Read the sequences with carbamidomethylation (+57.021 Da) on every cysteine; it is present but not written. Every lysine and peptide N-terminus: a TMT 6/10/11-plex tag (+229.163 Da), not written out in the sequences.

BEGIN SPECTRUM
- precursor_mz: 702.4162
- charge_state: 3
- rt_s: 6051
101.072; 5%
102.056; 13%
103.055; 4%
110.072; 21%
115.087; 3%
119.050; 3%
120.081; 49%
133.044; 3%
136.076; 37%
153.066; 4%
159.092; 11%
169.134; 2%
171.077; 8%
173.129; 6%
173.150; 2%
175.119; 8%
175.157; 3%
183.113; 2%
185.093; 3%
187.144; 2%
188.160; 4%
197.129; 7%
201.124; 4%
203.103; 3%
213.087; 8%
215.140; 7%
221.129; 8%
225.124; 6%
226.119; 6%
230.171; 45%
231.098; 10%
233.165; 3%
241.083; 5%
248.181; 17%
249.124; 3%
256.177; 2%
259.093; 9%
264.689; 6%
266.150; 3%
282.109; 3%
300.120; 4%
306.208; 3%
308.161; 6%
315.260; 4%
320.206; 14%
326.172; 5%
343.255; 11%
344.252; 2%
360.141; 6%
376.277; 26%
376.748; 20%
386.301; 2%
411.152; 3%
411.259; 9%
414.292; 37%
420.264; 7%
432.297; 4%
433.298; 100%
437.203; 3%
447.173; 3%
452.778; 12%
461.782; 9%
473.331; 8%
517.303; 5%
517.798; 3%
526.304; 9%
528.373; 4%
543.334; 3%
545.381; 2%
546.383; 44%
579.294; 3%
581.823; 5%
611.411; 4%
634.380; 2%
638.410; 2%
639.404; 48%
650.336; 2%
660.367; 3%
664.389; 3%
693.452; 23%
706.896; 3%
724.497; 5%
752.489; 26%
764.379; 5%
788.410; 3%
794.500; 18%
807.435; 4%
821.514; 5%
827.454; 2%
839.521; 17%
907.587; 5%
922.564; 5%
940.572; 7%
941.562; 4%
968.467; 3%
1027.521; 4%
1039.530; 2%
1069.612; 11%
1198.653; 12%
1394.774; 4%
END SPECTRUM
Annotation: 101.072 -> Imm-Q; 102.056 -> Imm-E; 120.081 -> Imm-F; 173.129 -> int. LS-CO; 183.113 -> int. LS-H2O; 187.144 -> int. LT-CO; 197.129 -> int. LT-H2O; 201.124 -> int. LS; 203.103 -> int. TE-CO; 213.087 -> int. TE-H2O; 215.140 -> int. LT; 221.129 -> int. TF-CO; 226.119 -> int. PQ; 230.171 -> intact tag; 231.098 -> int. TE; 241.083 -> int. EE-H2O; 249.124 -> int. TF; 259.093 -> int. EE; 315.260 -> a1; 343.255 -> b1; 360.141 -> int. TEE; 376.277 -> y1; 386.301 -> a2; 414.292 -> b2; 433.298 -> y2; 447.173 -> int. STEE; 528.373 -> y3-H2O; 546.383 -> y3; 611.411 -> a4; 639.404 -> b4; 693.452 -> y4; 724.497 -> a5; 752.489 -> b5; 794.500 -> y5; 821.514 -> b6-H2O; 839.521 -> b6; 907.587 -> y6; 922.564 -> b7-H2O; 940.572 -> b7; 1069.612 -> b8; 1198.653 -> b9; 1394.774 -> b11-H2O
Likeliest peptide: LAPQLSTEELTFLGK
Certainty: almost certain, 99%
Modifications: only the fixed ones
Chemical formula: C91[13C]8H163N19[15N]2O28
Calculated mass: 2104.2186 Da
Intensity explained: 65%
Cleavages seen: 13 of 14
Measured neutral mass: 2104.227 Da
Stretches of unproven order: P3-Q4

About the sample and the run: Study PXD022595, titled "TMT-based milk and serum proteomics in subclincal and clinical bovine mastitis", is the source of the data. The specimen is from Bos taurus. Sample details: material: serum. The proteins were cleaved with trypsin. The mass spectrometer was Q Exactive.